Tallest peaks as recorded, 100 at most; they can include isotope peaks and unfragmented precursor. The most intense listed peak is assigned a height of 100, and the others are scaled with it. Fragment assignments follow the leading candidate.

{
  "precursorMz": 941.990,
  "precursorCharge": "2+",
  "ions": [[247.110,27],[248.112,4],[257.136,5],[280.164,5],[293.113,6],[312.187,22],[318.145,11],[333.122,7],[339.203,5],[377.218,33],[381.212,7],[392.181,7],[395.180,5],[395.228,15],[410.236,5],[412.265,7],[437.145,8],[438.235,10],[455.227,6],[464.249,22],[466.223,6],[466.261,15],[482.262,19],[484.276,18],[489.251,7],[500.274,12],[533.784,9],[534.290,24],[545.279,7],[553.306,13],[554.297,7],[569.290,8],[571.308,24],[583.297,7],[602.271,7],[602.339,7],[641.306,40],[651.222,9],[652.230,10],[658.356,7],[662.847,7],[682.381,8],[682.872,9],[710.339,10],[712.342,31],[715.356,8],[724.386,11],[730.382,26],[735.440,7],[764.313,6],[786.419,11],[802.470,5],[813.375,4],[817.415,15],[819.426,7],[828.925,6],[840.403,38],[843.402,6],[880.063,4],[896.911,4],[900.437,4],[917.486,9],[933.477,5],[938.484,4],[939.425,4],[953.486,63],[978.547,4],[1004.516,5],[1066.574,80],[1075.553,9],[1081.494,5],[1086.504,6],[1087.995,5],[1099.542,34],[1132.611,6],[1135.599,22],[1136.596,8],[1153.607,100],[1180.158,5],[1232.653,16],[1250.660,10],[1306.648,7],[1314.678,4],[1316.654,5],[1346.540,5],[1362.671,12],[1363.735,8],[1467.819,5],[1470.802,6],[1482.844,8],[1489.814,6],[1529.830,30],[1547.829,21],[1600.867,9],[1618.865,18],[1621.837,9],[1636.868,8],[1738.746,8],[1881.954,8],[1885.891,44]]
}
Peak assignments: 247.110 -> y2 +PM, 318.145 -> y3 +A, 730.382 -> y7, 817.415 -> y8 +S, 1470.802 -> y14, 641.306 -> b5, 712.342 -> b6 +A, 840.403 -> b7 +Q, 953.486 -> b8 +L, 1066.574 -> b9 +I, 533.784 -> b9(2+), 1153.607 -> b10 +S, 1250.660 -> b11 +P, 1363.735 -> b12 +L, 682.381 -> b12(2+), 1636.868 -> b15 +TTA, 395.180 -> b3-H2O, 1135.599 -> b10-H2O, 1232.653 -> b11-H2O, 724.386 -> b13-NH3(2+), 1547.829 -> b14-H2O, 1618.865 -> b15-H2O, 257.136 -> a2, 933.477 -> precursor-NH3(2+), 484.276 -> internal-PLTTA, 248.112 -> y2 isotope, 1136.596 -> b10-H2O isotope
Plausible peptides:
- HFQEVAQLISPLTTAPM | confident, 99%
Modifications: none
Chemical formula: C85H135N21O25S
Calculated mass: 1881.9659 Da
Matched intensity: 46%
Termini: one end was not made by the enzyme

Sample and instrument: Sample species: Homo sapiens. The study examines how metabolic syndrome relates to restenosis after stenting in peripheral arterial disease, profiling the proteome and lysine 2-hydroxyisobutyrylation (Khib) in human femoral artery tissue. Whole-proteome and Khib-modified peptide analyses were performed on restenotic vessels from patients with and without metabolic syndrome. The proteins underwent trypsin digestion. Acquisition was done on timsTOF Pro. Fragment m/z values are singly charged equivalents where a charge could be assigned, and as recorded otherwise.